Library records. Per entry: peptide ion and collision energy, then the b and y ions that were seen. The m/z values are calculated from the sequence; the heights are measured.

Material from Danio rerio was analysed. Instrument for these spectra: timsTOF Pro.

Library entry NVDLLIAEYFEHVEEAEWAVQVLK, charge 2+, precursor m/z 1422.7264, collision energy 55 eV
329.146;67 "b3"
359.265;100 "y3"
442.230;87 "b4"
487.324;63 "y4"
555.314;38 "b5"
586.392;85 "y5"
657.429;88 "y6"
668.398;90 "b6"
739.435;63 "b7"
1043.588;44 "y9"

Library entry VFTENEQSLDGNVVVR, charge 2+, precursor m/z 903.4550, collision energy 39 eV
247.144;100 "b2"
274.187;79 "y2"
348.192;55 "b3"
373.256;75 "y3"
472.324;88 "y4"
477.234;86 "b4"
586.367;86 "y5"
591.277;91 "b5"
643.389;68 "y6"
720.320;61 "b6"
758.416;66 "y7"
848.378;91 "b7"
871.500;64 "y8"
935.411;39 "b8"
958.532;73 "y9"
1048.495;18 "b9"
1086.590;52 "y10"
1163.521;16 "b10"
1215.633;62 "y11"
1458.718;98 "y13"

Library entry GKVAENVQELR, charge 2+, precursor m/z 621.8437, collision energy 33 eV
186.124;12 "b2"
285.192;66 "b3"
288.203;44 "y2"
356.229;49 "b4"
417.246;29 "y3"
485.272;22 "b5"
545.304;22 "y4"
599.315;6 "b6"
644.373;27 "y5"
698.383;18 "b7"
758.416;100 "y6"
826.442;3 "b8"
887.458;44 "y7"
955.484;5 "b9"
958.495;72 "y8"
1057.564;12 "y9"
1068.568;3 "b10"

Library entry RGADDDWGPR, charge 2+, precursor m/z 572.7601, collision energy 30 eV
329.193;40 "y3"
400.194;100 "b4"
515.221;87 "b5"
515.273;87 "y4"
630.248;53 "b6"
630.299;41 "y5"
745.326;14 "y6"
816.327;22 "b7"
860.353;10 "y7"
873.349;57 "b8"
931.390;11 "y8"
970.401;21 "b9"
988.412;49 "y9"

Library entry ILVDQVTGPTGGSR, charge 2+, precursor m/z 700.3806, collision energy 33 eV
227.175;32 "b2"
319.172;7 "y3"
326.244;15 "b3"
376.194;66 "y4"
441.271;40 "b4"
477.242;31 "y5"
569.329;18 "b5"
574.294;47 "y6"
631.316;100 "y7"
668.398;32 "b6"
732.363;31 "y8"
769.445;18 "b7"
826.467;14 "b8"
831.432;7 "y9"
959.490;47 "y10"
1074.517;8 "y11"
1173.586;34 "y12"
1286.670;14 "y13"